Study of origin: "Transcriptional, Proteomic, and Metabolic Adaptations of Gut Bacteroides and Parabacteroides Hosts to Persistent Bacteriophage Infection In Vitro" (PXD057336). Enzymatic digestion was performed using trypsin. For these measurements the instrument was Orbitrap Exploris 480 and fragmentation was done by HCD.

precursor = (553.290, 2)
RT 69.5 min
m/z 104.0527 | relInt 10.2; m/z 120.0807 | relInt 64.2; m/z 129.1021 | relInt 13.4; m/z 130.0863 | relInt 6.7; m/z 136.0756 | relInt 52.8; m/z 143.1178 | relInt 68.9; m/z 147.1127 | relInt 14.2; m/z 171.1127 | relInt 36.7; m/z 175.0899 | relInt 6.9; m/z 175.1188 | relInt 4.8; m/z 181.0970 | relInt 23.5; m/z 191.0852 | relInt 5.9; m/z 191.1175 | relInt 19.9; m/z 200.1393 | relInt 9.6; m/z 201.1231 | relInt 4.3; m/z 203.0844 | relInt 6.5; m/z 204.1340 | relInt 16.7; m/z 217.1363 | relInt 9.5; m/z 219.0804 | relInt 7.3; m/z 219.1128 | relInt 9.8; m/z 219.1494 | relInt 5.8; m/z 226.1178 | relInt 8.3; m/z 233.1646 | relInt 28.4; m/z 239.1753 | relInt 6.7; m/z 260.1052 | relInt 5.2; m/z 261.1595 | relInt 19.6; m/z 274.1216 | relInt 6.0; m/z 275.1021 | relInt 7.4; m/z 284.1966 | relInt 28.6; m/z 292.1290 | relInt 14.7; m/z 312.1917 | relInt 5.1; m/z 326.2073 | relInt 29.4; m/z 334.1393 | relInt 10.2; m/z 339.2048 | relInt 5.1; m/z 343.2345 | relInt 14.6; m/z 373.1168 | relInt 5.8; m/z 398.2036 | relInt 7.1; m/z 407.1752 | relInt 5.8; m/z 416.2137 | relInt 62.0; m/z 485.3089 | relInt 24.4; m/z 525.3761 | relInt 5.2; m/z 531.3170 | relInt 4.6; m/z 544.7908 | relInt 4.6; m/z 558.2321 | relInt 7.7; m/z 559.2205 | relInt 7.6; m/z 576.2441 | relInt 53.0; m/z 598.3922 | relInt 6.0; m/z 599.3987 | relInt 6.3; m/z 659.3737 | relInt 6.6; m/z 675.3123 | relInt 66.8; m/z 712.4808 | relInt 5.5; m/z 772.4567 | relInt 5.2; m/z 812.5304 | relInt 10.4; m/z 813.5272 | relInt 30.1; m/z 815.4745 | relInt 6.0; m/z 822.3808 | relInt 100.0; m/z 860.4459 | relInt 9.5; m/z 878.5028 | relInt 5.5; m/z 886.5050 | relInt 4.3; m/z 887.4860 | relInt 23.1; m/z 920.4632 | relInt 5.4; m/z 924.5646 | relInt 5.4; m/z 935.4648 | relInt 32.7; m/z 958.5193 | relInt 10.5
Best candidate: GIIFVC[Carbamidomethyl]PDGK
Assignment confidence: 99%
PTMs: carbamidomethylation on C6 | Cleavages seen: 7 of 9 | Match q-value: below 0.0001 | Order not fixed by the main ion series: G1-I2, P7-D8
Matched peaks:
m/z 147.1127: y1
m/z 204.1340: y2
m/z 416.2137: y4
m/z 576.2441: y5
m/z 675.3123: y6
m/z 822.3808: y7
m/z 935.4648: y8
m/z 171.1127: b2
m/z 284.1966: b3
m/z 129.1021: y1-H2O
m/z 130.0863: y1-NH3
m/z 398.2036: y4-H2O
m/z 558.2321: y5-H2O
m/z 559.2205: y5-NH3
m/z 143.1178: a2
m/z 233.1646: int. IF-CO
m/z 260.1052: int. VC[Carbamidomethyl]
m/z 261.1595: int. IF
m/z 373.1168: int. C[Carbamidomethyl]PD
m/z 407.1752: int. FVC[Carbamidomethyl]
m/z 120.0807: Imm-F